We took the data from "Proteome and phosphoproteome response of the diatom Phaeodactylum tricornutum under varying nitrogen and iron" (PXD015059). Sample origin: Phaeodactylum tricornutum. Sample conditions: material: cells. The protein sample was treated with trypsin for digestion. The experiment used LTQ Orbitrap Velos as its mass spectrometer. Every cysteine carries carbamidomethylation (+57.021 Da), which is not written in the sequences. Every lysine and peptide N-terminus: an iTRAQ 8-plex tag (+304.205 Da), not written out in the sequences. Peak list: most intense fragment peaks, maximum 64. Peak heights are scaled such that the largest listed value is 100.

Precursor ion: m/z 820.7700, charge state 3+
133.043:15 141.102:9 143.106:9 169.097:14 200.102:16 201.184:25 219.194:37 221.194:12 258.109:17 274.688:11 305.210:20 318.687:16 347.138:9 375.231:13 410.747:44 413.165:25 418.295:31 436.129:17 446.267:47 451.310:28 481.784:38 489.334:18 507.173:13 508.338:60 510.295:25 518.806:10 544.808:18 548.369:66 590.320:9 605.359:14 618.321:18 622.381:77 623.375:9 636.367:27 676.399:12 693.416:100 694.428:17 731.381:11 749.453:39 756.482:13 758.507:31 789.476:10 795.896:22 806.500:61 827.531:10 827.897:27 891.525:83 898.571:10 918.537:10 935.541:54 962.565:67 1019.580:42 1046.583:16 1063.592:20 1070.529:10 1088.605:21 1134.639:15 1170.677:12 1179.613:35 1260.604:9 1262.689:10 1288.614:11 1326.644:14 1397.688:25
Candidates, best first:
- LAM(ox)LAAAGCM(ox)AQELANGK: 0.99
Molecular formula: C89[13C]14H178N28[15N]2O32S3 | Monoisotopic mass: 2459.2796 Da | Intensity explained: 58% | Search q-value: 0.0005 | Protein's organism: Phaeodactylum tricornutum | Neutral mass: 2459.288 Da
Peak assignments: 451.310: y1, 508.338: y2, 622.381: y3, 693.416: y4, 806.500: y5, 935.541: y6, 1063.592: y7, 1134.639: y8, 418.295: b1, 489.334: b2, 636.367: b3, 749.453: b4, 891.525: b6, 962.565: b7, 1019.580: b8, 1179.613: b9, 1326.644: b10, 1397.688: b11, 605.359: y3-17, 676.399: y4-17, 789.476: y5-17, 1046.583: y7-17, 827.531: b6-64, 200.102: internal-AQ, 258.109: internal-QE, 347.138: internal-M(ox)AQ, 436.129: internal-AGCM(ox), 133.043: Imm-C(cam), 305.210: intact tag